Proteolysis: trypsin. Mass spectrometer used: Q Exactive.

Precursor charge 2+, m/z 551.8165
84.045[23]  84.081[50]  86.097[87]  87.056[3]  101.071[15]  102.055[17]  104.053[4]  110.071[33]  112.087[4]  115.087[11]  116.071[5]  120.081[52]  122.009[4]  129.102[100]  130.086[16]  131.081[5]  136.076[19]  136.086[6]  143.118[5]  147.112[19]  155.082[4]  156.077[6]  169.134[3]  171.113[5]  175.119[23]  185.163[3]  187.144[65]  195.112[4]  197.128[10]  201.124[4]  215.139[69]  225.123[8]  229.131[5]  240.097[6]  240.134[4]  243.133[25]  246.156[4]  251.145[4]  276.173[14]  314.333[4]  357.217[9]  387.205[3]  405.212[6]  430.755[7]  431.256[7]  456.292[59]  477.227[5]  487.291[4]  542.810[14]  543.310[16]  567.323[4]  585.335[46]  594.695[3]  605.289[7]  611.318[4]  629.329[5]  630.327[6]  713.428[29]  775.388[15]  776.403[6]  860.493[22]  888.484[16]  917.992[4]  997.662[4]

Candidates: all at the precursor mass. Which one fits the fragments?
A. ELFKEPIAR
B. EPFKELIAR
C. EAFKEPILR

ELFKEPIAR, labeled A. Matches among the b and y ions: 10 for A, 3 for B and 3 for C.

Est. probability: 99%
Marked peaks:
175.119 → y1
246.156 → y2
456.292 → y4
585.335 → y5
713.428 → y6
357.217 → y6^2
860.493 → y7
430.755 → y7^2
487.291 → y8^2
243.133 → b2
229.131 → y2-NH3
567.323 → y5-H2O
225.123 → b2-H2O
629.329 → b5-H2O
102.055 → a1
215.139 → a2
542.810 → prec-H2O^2
276.173 → int. FK
405.212 → int. FKE
84.045 → imm. E-H2O
84.081 → imm. K-NH3
86.097 → imm. L/I
112.087 → imm. R-NH3
120.081 → imm. F
431.256 → y7^2 iso1
543.310 → prec-H2O^2 iso1